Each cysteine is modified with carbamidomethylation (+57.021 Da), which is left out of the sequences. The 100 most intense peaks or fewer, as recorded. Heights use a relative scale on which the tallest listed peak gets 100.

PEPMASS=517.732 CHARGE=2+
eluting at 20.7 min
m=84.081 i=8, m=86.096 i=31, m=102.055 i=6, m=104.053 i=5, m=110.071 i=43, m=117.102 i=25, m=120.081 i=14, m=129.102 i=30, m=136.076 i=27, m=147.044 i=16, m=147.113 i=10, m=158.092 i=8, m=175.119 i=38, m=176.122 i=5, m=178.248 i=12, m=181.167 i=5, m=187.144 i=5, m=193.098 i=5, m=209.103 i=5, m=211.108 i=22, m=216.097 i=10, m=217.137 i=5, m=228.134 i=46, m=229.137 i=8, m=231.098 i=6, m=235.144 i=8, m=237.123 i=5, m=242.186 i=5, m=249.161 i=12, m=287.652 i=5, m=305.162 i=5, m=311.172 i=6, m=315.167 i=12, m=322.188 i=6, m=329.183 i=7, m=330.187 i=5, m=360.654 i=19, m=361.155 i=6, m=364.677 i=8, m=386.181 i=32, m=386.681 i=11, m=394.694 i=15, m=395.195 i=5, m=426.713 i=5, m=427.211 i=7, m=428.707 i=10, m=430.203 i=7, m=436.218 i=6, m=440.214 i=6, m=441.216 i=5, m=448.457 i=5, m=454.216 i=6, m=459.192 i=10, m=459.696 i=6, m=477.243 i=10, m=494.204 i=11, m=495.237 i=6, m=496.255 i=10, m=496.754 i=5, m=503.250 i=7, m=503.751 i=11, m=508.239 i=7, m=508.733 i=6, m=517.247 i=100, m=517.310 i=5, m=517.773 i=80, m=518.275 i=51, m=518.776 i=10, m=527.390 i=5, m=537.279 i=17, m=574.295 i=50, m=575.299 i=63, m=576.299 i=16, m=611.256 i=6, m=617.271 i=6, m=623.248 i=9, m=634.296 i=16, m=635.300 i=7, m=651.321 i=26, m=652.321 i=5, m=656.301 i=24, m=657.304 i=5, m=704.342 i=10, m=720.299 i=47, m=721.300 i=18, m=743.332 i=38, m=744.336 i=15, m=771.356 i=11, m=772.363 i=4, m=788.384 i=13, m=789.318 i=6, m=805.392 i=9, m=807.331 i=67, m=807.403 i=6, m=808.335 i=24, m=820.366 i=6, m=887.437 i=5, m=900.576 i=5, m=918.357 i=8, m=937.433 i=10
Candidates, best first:
1. VQSPEGM[Oxidation]DR, firm
Modifications: oxidation on M7
Monoisotopic mass: 1033.4499 Da
Intensity explained: 31%
Precursor neutral mass: 1033.449 Da
Fragment assignments:
| m/z | ion |
|---|---|
| 175.119 | y1+ |
| 494.204 | y4+ |
| 623.248 | y5+ |
| 720.299 | y6+ |
| 360.654 | y6++ |
| 807.331 | y7+ |
| 228.134 | b2+ |
| 315.167 | b3+ |
| 158.092 | y1-NH3+ |
| 430.203 | y4-CH4SO+ |
| 656.301 | y6-CH4SO+ |
| 743.332 | y7-CH4SO+ |
| 789.318 | y7-H2O+ |
| 918.357 | y8-NH3+ |
| 459.192 | y8-H2O++ |
| 211.108 | b2-NH3+ |
| 508.733 | p-H2O++ |
| 102.055 | immonium E |
| 104.053 | immonium M |
| 176.122 | y1+ M+1 |
| 229.137 | b2+ M+1 |
| 361.155 | y6++ M+1 |
| 459.696 | y8-H2O++ M+1 |
| 657.304 | y6-CH4SO+ M+1 |
| 721.300 | y6+ M+1 |
| 744.336 | y7-CH4SO+ M+1 |
| 808.335 | y7+ M+1 |

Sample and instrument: Sample species: Prevotella intermedia ATCC 25611 = DSM 20706. Recorded for this sample: strain: ATCC 25611. The proteins underwent trypsin digestion. Instrument for these spectra: Orbitrap Fusion Lumos.